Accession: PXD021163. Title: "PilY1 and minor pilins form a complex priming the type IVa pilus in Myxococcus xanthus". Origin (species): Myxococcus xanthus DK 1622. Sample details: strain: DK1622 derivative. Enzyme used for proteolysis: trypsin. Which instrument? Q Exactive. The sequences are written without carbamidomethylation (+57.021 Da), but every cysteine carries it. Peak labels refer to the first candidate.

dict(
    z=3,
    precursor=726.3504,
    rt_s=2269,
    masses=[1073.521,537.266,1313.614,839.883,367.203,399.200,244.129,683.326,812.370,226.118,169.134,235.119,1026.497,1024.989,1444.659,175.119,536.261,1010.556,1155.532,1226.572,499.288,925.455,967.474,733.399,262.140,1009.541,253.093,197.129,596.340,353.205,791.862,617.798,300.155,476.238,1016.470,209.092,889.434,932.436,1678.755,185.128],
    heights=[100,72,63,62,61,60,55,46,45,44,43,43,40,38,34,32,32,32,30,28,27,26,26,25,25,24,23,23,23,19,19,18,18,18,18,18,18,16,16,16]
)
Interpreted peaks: 262.140: y2, 399.200: y3, 536.261: y4, 683.326: y5, 812.370: y6, 925.455: y7, 1026.497: y8, 1155.532: y9, 1226.572: y10, 1313.614: y11, 1444.659: y12, 1678.755: y14, 839.883: y14^2, 967.474: y17^2, 1024.989: y18^2, 244.129: b2, 499.288: b5, 596.340: b6, 733.399: b7, 367.203: b7^2, 476.238: b9^2, 1016.470: y18-NH3^2, 226.118: b2-H2O, 617.798: b12-H2O^2, 185.128: AL internal, 235.119: PH internal, 253.093: HD internal, 300.155: DAL internal
Top hit: KDALAPHMSAETLEFHHDK (99%)
Calculated monoisotopic mass: 2176.0371 Da | Bonds covered: 15 of 18 | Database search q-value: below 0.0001 | Source protein: Superoxide dismutase (sodB, Q1D2Y6) | Protein positions: 12-30 | Species: Myxococcus xanthus | Stretches of unproven order: A3-A5, D18-K19